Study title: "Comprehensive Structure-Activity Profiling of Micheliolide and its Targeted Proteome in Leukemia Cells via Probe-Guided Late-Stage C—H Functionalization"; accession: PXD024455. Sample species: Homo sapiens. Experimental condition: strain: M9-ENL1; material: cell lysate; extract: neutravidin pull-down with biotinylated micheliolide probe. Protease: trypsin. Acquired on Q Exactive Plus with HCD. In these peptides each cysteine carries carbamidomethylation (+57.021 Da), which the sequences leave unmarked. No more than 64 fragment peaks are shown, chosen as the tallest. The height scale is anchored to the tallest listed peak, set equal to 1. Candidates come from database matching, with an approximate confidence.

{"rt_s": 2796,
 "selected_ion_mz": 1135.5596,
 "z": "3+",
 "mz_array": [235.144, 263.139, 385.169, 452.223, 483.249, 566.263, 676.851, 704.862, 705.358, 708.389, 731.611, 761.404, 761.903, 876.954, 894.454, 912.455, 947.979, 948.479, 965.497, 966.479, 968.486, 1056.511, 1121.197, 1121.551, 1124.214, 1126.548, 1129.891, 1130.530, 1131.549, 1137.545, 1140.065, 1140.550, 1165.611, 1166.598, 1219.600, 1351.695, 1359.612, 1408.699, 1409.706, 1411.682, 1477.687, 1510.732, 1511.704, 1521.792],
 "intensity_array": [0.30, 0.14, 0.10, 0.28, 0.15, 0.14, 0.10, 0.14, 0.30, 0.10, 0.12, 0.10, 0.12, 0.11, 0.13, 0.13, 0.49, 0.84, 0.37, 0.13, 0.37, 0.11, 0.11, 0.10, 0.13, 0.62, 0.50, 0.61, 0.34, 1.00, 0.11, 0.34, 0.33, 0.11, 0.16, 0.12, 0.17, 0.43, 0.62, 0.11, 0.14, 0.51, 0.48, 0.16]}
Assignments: 452.223 [y3], 566.263 [y4], 708.389 [y5], 894.454 [y6], 965.497 [y7], 483.249 [y7^2], 1165.611 [y9], 1351.695 [y10], 1408.699 [y11], 704.862 [y11^2], 1521.792 [y12], 761.404 [y12^2], 947.979 [y17^2], 1140.065 [y21^2], 263.139 [b2], 968.486 [b8], 1126.548 [b10], 1510.732 [b14], 948.479 [y7-NH3], 1131.549 [y21-NH3^2], 1166.598 [y22-H2O^2], 1411.682 [b27-NH3^2], 235.144 [a2], 1129.891 [precursor-NH3^3], 385.169 [internal-PATD], 761.903 [y12^2 iso1], 1409.706 [y11 iso1]
Potential peptides:
#1 YVLTGRYDSAPATDGSGTALGWTVAWK[+14.0157]NNYR	uncertain